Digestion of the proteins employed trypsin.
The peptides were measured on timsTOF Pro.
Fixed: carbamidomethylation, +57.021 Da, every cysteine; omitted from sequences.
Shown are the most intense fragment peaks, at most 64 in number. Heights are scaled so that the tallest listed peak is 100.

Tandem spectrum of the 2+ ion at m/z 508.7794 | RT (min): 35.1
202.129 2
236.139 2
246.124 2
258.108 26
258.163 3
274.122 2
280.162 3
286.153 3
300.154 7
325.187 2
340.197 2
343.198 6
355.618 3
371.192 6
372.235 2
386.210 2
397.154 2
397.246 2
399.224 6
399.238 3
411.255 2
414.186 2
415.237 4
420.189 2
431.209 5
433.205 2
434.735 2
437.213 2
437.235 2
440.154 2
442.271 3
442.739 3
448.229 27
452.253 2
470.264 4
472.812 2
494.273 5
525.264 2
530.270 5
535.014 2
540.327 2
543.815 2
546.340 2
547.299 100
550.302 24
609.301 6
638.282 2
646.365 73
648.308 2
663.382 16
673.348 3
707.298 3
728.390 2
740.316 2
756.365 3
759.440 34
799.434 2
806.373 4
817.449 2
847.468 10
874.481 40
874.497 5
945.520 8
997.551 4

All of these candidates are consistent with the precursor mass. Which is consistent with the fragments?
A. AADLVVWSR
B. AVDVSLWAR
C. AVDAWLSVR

A, that is, AADLVVWSR. b and y ions with a match: 9 for A, 1 for B and 1 for C.

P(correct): 99%
Peak identities: b3 = 258.11, internal VW = 286.15, internal ADL = 300.15, a4 = 343.20, b4 = 371.19, internal ADLV = 399.22, y3-17 = 431.21, y3 = 448.23, b5-18 = 452.25, b5 = 470.26, y4-17 = 530.27, y4 = 547.30, y5 = 646.37, y6 = 759.44, y7 = 874.48, y8 = 945.52